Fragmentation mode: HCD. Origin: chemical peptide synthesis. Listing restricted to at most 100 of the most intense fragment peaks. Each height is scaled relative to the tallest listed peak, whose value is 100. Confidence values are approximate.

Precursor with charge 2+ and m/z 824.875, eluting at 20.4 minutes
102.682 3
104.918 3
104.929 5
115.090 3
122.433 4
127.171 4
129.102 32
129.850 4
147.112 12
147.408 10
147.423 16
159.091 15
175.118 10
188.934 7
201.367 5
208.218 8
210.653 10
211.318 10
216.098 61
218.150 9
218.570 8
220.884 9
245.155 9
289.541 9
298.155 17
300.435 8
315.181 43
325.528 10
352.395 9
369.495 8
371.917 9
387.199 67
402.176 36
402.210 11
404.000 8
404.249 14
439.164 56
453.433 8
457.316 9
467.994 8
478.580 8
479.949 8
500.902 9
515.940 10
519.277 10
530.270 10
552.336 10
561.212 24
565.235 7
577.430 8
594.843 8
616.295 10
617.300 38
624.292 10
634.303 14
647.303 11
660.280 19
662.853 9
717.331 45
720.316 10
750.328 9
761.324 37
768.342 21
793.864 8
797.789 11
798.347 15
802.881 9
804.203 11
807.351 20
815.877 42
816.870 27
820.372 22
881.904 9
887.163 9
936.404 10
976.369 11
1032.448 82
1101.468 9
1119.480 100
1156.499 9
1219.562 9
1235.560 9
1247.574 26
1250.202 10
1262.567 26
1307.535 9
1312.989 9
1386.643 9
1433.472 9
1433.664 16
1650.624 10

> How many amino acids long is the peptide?
Length: 15 residues.

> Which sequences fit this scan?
{"SQWKSPDADDDSVAK": "very strong, 99%"}

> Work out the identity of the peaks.
1119.480 y11, 1032.448 y10, 216.098 b2, 717.331 y13 2+, 815.877 precursor-H2O 2+, 617.300 b5, 402.176 b3, 129.102 y1-H2O, 1247.574 y12, 820.372 y8, 1433.664 y13, 159.091 immonium W, 404.249 y4, 634.303 y6, 147.112 y1, 624.292 y12 2+, 530.270 b4, 519.277 y5, 616.295 y6-H2O, 1101.468 y11-H2O, 218.150 y2

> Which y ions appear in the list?
y1, y2, y4, y5, y6, y8, y10, y11, y12 and y13.

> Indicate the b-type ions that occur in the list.
b2, b3, b4 and b5.

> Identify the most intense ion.
Identity of m/z 1119.480: y11 - the last 11 residues (SPDADDDSVAK), charge 1+.

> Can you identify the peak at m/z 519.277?
Identity of m/z 519.277: y5 - the last 5 residues (DSVAK), charge 1+.